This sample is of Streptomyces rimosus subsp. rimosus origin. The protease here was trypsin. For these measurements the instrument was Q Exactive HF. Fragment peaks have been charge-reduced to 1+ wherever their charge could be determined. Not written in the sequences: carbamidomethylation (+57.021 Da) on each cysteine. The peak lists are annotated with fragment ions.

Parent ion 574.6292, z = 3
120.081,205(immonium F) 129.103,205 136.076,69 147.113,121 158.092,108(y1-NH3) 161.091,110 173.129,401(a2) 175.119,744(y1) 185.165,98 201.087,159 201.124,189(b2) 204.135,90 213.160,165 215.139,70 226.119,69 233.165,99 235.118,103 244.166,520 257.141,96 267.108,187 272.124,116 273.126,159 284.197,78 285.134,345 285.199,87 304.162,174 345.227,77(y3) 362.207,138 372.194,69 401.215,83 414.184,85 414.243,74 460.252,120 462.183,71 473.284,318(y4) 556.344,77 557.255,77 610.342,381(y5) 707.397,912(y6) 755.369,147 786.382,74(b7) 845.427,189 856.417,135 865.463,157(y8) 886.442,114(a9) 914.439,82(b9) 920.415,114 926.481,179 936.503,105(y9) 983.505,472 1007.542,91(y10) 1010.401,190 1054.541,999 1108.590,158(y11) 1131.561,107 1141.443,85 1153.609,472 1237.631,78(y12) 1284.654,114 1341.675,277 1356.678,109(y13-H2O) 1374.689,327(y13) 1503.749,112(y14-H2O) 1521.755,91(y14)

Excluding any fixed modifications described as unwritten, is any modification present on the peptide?
None to report.

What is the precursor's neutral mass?
It is 1720.866 Da, since (m/z − 1.00728) × 3 gives that value.

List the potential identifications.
{"TVFHETAAGTPHQVAR": "near certain"}

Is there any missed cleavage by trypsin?
Zero.

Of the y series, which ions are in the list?
y1, y3, y4, y5, y6, y8, y9, y10, y11, y12, y13 and y14.